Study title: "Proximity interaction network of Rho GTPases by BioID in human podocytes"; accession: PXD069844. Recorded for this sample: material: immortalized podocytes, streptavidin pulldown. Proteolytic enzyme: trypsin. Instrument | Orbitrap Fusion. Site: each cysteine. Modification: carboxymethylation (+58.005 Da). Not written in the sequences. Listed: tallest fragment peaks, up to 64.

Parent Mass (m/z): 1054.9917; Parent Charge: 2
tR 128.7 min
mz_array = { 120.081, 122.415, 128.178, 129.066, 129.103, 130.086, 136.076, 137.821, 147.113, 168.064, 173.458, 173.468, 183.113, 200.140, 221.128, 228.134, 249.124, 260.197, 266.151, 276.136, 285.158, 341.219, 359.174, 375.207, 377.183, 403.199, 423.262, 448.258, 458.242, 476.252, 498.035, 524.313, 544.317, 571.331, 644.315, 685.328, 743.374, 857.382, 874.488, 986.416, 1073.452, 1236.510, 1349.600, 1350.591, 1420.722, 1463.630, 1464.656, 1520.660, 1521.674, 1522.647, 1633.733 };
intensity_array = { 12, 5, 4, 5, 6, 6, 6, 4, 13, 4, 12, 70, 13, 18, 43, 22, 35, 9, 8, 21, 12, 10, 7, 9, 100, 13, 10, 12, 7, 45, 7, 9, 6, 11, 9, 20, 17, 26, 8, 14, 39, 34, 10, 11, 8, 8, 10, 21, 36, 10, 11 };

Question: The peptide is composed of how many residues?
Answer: 18 residues long.

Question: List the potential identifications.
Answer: TFQVLGNLYSEGDCTYLK
Confidence: almost certain, 99%

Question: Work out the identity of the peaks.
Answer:
120.081: imm(F)
129.103: y1-18
130.086: y1-17
136.076: imm(Y)
147.113: y1
200.140: int(QV-28)
221.128: a2
228.134: int(QV)
249.124: b2
260.197: y2
276.136: int(FQ)
285.158: int(LGN)
341.219: int(QVL)
359.174: b3-18
375.207: int(FQV)
377.183: b3
423.262: y3
448.258: a4
458.242: b4-18
476.252: b4
524.313: y4
571.331: b5-18
685.328: y5
743.374: b7-17
857.382: y7
986.416: y8
1073.452: y9
1236.510: y10
1349.600: y11
1463.630: y12
1520.660: y13
1521.674: y13 13C
1633.733: y14